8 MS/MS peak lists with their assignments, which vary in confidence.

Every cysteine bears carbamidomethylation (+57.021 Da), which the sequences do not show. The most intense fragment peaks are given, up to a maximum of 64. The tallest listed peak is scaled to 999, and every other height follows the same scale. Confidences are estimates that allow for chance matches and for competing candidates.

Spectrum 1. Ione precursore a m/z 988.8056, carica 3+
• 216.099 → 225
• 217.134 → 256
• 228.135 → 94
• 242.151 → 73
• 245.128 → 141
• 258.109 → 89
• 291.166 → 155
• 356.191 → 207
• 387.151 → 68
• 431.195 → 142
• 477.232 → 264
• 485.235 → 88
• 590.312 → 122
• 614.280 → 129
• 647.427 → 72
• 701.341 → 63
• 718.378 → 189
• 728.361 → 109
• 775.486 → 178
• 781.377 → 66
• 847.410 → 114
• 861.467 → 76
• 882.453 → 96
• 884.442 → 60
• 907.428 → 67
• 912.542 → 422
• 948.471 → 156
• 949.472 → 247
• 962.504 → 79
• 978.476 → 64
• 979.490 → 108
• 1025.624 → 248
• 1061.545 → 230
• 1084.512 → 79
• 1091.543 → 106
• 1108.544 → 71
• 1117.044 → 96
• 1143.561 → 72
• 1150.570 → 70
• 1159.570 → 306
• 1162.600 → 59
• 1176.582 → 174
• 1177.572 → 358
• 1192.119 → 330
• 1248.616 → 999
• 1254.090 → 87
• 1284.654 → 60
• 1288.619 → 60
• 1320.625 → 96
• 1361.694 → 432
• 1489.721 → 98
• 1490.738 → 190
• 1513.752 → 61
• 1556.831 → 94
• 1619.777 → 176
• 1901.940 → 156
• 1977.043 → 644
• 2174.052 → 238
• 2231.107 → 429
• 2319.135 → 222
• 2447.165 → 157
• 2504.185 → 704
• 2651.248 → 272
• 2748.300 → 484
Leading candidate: TNPFGESGGSQSEESEDSILHQLFIVR selected as M+1
Confidence in the match: 99%
Peak annotations: y5+ = 647.427 | y6+ +Q = 775.486 | y7+ +H = 912.542 | y8+ +L = 1025.624 | y13+ = 1556.831 | y16+ +SEE = 1901.940 | y19+ +GSQ = 2174.052 | y20+ +G = 2231.107 | y21++ +S = 1159.570 | y22+ +E = 2447.165 | y23+ +G = 2504.185 | y24+ +F = 2651.248 | y25+ +P = 2748.300 | b2+ +TN = 216.099 | y21-H2O++ = 1150.570 | int PFGE = 431.195

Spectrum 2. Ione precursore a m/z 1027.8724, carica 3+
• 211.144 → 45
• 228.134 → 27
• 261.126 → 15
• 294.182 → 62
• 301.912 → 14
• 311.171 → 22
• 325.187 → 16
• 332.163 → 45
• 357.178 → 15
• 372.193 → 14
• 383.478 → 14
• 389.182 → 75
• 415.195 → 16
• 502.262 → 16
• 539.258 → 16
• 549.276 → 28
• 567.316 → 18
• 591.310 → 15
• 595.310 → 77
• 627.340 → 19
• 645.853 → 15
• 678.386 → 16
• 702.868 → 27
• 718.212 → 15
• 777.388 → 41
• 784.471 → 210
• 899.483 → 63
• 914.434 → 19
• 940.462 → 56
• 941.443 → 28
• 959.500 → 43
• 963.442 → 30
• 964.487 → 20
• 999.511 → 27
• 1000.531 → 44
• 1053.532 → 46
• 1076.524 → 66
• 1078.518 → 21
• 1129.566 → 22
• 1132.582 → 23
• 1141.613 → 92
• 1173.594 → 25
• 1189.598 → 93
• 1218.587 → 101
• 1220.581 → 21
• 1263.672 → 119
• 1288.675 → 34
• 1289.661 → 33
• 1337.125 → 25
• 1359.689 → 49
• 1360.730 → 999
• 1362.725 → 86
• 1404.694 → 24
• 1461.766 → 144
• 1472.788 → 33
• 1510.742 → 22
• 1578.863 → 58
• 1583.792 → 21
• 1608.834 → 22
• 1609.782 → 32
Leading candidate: SELGGKFEDLIVALM[Oxidation]TPPIIYEVTCLR selected as M+1
Confidence in the match: 99%
Peak annotations: y4+ = 549.276 | y6+ +EV = 777.388 | y7+ +Y = 940.462 | y8+ +I = 1053.532 | y10+ +PI = 1263.672 | y11+ +P = 1360.730 | y12+ +T = 1461.766 | y13+ +M[Oxidation] = 1608.834 | b9+ = 963.442 | b10+ +L = 1076.524 | b11+ +I = 1189.598 | b11++ = 595.310 | b12+ +V = 1288.675 | b13+ +A = 1359.689 | b14+ +L = 1472.788 | int PI = 211.144 | int LGG = 228.134 | int LM[Oxidation] = 261.126 | int ALM[Oxidation] = 332.163 | int ELGG = 357.178

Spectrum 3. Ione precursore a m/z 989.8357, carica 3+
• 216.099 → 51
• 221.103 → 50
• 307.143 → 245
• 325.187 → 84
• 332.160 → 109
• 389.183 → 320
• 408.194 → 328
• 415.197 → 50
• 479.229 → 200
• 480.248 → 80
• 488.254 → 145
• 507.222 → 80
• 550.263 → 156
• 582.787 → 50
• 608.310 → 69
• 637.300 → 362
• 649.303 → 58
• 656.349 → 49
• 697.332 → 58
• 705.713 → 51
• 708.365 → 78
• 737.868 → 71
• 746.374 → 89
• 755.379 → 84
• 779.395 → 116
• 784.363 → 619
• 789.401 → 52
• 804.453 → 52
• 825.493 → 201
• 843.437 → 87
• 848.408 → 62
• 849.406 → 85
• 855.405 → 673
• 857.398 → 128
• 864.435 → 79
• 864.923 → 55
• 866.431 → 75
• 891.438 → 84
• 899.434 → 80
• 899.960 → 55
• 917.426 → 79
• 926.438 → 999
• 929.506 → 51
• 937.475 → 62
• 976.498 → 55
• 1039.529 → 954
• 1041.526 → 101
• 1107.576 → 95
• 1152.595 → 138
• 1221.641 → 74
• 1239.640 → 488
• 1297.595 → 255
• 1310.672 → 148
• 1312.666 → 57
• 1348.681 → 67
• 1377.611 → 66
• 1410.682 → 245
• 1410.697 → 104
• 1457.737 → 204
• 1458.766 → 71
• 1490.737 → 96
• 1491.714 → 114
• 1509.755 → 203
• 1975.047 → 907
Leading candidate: GLHTAIDASQSTDLVFASILAAFSAATCK selected as M+1
Confidence in the match: 99%
Peak annotations: y2+ +CK = 307.143 | y3+ +T = 408.194 | y4+ +A = 479.229 | y5+ +A = 550.263 | y6+ +S = 637.300 | y7+ +F = 784.363 | y8+ +A = 855.405 | y9+ +A = 926.438 | y10+ +L = 1039.529 | y11+ +I = 1152.595 | y12+ +S = 1239.640 | y13+ +A = 1310.672 | y14+ +F = 1457.737 | b5+ = 480.248 | b7+ +ID = 708.365 | b8+ +A = 779.395 | b9+ +S = 866.431 | b13+ = 1297.595 | b13++ = 649.303 | b14+ +L = 1410.682 | b15+ +V = 1509.755 | b15++ = 755.379 | b17++ +FA = 864.435 | b28++ = 1410.697 | y12-H2O+ = 1221.641 | b10-H2O+ = 976.498 | b12-H2O++ = 582.787 | b14-NH3++ = 697.332 | b15-H2O++ = 746.374 | b18-NH3++ = 899.434 | int SQ = 216.099

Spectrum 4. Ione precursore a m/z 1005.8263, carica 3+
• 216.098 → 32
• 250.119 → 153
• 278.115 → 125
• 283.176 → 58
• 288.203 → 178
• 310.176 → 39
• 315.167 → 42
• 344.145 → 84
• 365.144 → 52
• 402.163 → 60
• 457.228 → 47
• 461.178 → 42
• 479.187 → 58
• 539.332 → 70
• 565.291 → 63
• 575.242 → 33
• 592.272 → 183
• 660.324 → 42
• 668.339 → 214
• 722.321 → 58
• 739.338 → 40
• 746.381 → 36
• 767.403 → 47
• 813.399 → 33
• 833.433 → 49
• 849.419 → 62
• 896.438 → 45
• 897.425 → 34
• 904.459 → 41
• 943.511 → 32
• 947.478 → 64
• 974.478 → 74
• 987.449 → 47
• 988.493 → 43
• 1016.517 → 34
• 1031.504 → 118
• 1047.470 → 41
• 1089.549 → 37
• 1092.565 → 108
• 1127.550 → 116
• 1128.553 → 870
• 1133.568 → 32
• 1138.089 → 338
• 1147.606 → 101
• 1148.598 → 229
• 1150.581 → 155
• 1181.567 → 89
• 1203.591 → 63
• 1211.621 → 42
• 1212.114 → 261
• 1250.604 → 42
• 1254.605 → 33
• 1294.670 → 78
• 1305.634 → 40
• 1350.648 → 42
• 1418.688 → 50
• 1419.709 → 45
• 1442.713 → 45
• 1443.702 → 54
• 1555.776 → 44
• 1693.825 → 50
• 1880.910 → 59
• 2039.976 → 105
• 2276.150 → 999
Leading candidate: NYSNIFPPSSTLHLSNIPPSVTEDDLR selected as M+2
Confidence in the match: 65%
Other candidates: NYSNIFPPSSTLHLSN[Deamidated]IPPSVTEDDLR selected as M+1 (25%)
Deamidation and a 13C precursor both add about 1 Da.
Peak annotations (first sequence): y2+ +LR = 288.203 | y9+ = 1031.504 | y10+ +P = 1128.553 | y13+ +SNI = 1442.713 | y14+ +L = 1555.776 | y20++ = 1089.549 | y21++ +P = 1138.089 | y22++ +F = 1211.621 | b2+ +NY = 278.115 | b3+ +S = 365.144 | b4+ +N = 479.187 | b5+ +I = 592.272 | b6+ +F = 739.338 | b21++ = 1133.568 | y18-H2O++ = 988.493 | b4-H2O+ = 461.178 | b5-NH3+ = 575.242 | b6-NH3+ = 722.321 | a2+ = 250.119 | int SNI = 315.167 | int DDL = 344.145 | y22++ M+1 = 1212.114

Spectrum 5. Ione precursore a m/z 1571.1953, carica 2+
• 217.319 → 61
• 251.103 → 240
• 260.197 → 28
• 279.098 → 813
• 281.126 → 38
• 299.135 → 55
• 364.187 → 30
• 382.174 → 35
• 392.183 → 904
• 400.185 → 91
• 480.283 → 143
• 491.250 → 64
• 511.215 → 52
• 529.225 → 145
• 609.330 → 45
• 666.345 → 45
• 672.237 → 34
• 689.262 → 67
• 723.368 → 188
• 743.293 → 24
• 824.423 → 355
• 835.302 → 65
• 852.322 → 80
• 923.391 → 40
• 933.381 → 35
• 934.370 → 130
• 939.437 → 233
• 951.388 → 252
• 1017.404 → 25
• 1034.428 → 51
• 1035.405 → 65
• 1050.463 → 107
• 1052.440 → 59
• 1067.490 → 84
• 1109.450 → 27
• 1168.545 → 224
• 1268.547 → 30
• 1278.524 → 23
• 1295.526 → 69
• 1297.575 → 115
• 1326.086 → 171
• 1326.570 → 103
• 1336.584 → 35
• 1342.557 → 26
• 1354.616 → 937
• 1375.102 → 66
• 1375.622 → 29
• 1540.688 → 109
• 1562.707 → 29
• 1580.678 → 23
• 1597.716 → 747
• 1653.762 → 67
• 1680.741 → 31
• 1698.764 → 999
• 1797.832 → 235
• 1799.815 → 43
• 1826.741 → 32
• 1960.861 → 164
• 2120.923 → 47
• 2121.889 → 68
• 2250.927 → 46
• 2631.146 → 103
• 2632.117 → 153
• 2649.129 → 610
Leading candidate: DYIVPSNTECYVTGWGETQDTGGEGYLK selected as M+2
Confidence in the match: 99%
Peak annotations: y2+ +LK = 260.197 | y4+ +GY = 480.283 | y5+ +E = 609.330 | y6+ +G = 666.345 | y7+ +G = 723.368 | y8+ +T = 824.423 | y9+ +D = 939.437 | y10+ +Q = 1067.490 | y11+ +T = 1168.545 | y12+ +E = 1297.575 | y13+ +G = 1354.616 | y14+ +W = 1540.688 | y15+ +G = 1597.716 | y16+ +T = 1698.764 | y17+ +V = 1797.832 | y19+ +CY = 2120.923 | y24+ = 2649.129 | b2+ +DY = 279.098 | b3+ +I = 392.183 | b4+ +V = 491.250 | b11+ = 1342.557 | y10-NH3+ = 1050.463 | y13-H2O+ = 1336.584 | y15-NH3+ = 1580.678 | y16-H2O+ = 1680.741 | y19-NH3++ = 1052.440 | y24-H2O+ = 2631.146 | y24-NH3+ = 2632.117 | a2+ = 251.103 | a3+ = 364.187 | int PSN-H2O = 281.126 | int PSN = 299.135 | int PSNT = 400.185 | int PSNTE = 529.225

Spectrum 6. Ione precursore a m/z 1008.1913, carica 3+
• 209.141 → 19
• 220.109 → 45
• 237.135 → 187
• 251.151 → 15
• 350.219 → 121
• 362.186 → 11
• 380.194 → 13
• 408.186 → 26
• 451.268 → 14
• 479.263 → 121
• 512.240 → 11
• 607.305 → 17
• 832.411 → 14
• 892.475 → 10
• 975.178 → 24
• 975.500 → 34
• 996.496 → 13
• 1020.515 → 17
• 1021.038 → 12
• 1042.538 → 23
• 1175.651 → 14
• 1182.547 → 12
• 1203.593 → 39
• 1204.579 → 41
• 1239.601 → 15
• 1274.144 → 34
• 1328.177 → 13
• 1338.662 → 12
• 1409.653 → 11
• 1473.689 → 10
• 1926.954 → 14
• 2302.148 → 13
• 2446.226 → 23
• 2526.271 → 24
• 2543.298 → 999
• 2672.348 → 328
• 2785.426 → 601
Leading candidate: VHLEPGSYVILASTYRPNQQGEFFLR selected as M+1
Confidence in the match: 60%
Peak annotations: y16+ = 1926.954 | y21+ = 2446.226 | y22+ +P = 2543.298 | y23+ +E = 2672.348 | y24+ +L = 2785.426 | b2+ +VH = 237.135 | b3+ +L = 350.219 | b4+ +E = 479.263 | y22-NH3+ = 2526.271 | y23-NH3++ = 1328.177 | a2+ = 209.141 | a4+ = 451.268 | int HL = 251.151 | int HLE = 380.194

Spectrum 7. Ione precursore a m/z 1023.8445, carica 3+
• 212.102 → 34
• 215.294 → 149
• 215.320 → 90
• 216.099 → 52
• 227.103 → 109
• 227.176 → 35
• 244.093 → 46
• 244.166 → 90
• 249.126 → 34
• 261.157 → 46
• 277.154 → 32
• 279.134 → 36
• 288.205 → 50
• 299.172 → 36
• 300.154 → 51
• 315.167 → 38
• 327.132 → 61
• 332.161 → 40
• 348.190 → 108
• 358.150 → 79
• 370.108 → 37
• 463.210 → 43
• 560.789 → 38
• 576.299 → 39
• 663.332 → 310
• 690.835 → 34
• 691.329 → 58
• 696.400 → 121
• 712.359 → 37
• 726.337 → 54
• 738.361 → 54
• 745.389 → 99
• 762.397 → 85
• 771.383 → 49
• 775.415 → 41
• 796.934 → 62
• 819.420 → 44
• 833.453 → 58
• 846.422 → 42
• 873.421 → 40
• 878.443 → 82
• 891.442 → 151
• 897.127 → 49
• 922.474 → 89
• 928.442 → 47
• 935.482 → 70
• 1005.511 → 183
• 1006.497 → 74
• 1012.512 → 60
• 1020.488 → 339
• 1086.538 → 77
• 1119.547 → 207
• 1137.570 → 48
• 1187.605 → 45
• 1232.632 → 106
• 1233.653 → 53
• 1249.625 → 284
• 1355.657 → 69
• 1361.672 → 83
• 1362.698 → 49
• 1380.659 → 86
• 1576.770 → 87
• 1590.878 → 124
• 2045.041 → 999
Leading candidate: PIAHIDQFTPEMLGSAELVEEVSLDGSGK
Confidence in the match: 99%
Peak annotations: y4+ = 348.190 | y5+ +D = 463.210 | y6+ +L = 576.299 | y7+ +S = 663.332 | y8+ +V = 762.397 | y9+ +E = 891.442 | y10+ +E = 1020.488 | y11+ +V = 1119.547 | y12+ +L = 1232.632 | y13+ +E = 1361.672 | y16+ +GSA = 1576.770 | b7+ = 775.415 | b8+ +F = 922.474 | b10++ +TP = 560.789 | b11+ +E = 1249.625 | b12+ +M = 1380.659 | b12++ = 690.835 | y9-H2O+ = 873.421 | b9-H2O+ = 1005.511 | b9-NH3+ = 1006.497 | b13-H2O++ = 738.361 | b16-NH3++ = 846.422 | int GSA = 216.099 | int PE = 227.103 | int DQ = 244.093

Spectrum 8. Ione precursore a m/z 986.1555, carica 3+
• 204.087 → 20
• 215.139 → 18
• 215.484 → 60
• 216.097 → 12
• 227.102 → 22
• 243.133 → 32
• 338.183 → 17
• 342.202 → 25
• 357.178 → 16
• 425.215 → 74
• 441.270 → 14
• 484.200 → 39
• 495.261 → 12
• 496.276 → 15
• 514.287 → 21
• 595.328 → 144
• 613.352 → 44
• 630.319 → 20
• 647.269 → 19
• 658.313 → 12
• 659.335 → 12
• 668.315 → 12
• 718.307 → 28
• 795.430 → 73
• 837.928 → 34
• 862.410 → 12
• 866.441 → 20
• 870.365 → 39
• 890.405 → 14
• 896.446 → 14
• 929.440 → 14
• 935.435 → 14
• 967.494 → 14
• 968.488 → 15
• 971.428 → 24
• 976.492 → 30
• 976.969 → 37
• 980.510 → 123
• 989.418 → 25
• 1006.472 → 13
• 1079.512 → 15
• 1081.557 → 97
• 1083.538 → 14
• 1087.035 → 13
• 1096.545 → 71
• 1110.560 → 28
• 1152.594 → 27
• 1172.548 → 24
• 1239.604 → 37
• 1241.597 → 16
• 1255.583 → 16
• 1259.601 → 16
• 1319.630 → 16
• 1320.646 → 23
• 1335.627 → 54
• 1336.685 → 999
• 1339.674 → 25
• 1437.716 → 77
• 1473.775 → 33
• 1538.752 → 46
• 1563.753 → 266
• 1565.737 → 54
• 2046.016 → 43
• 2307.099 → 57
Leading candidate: VVLETAPEGAEYASTTPSATGQSLGLSYR selected as M+1
Confidence in the match: 99%
Peak annotations: y2+ +YR = 338.183 | y3+ +S = 425.215 | y5+ +GL = 595.328 | y7+ +SL = 795.430 | y9+ +GQ = 980.510 | y10+ +T = 1081.557 | y11+ +A = 1152.594 | y12+ +S = 1239.604 | y13+ +P = 1336.685 | y14+ +T = 1437.716 | y15+ +T = 1538.752 | b4+ = 441.270 | b6+ +TA = 613.352 | b10+ = 967.494 | b11+ +E = 1096.545 | b12+ +Y = 1259.601 | y13-NH3+ = 1319.630 | b12-H2O+ = 1241.597 | int LE-CO = 215.139 | int QS = 216.097 | int PE = 227.102 | int LE = 243.133 | int VLE = 342.202 | int PEGAE = 484.200

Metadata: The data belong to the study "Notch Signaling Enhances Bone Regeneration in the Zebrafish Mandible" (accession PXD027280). In terms of species, the sample is from Danio rerio. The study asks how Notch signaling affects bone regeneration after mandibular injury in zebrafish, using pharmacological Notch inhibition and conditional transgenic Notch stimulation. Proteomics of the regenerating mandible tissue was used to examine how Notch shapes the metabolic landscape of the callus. Peptides were generated by digestion with trypsin. Mass spectrometer: Q Exactive HF. These are deconvoluted peaks, so an ion of higher charge, the precursor included, can appear at its 1+ m/z.